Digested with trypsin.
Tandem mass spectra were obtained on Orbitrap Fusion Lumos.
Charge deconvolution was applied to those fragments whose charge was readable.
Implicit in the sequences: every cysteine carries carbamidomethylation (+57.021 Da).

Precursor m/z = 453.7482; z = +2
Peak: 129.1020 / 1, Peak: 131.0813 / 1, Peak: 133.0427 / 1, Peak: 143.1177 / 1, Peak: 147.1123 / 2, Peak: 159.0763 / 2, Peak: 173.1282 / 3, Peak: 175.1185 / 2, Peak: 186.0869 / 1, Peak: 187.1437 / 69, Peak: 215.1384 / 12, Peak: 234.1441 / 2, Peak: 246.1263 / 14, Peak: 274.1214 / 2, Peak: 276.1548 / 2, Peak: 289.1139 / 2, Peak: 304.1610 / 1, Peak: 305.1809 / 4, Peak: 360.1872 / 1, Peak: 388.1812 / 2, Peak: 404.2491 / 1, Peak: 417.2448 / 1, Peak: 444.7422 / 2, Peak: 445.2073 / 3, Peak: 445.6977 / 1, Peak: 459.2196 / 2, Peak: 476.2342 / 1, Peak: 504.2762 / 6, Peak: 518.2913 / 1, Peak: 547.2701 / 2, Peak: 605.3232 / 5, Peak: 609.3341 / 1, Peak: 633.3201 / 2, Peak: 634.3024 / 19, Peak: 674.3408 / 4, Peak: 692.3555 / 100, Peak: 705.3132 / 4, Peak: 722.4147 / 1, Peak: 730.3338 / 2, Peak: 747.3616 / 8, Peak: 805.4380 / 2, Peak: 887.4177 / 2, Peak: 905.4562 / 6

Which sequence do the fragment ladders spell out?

With a charge of 2+, the precursor at m/z 453.7482 amounts to 905.482 Da as a neutral molecule.

Here is the y series, read from the C-terminus and starting from water plus a proton (19.018):
y1 147.1123: +128.0945 = K
y2 234.1441: +87.0318 = S
y3 305.1809: +71.0368 = A
y4 404.2491: +99.0682 = V
y5 518.2913: +114.0422 = N
y6 605.3232: +87.0319 = S
y7 692.3555: +87.0323 = S
y8 805.4380: +113.0825 = L/I
Whole peptide (MH+) minus the last y ion: 101.05 = T

Matched peptide: TISSNVASK. Calculated mass: 905.482 Da. Note that the steps do not separate L from I.

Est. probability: 0.99
Explained peaks:
y7	692.3555
a2	187.1437
b2	215.1384
y6	605.3232
y3	305.1809
y7-H2O	674.3408
precursor-H2O++	444.7422
y2	234.1441
internal SSNV	388.1812
internal SSN	289.1139
y1	147.1123
internal AS	159.0763
y8	805.4380
y1-H2O	129.1020
internal AS-CO	131.0813
y5	518.2913
y4	404.2491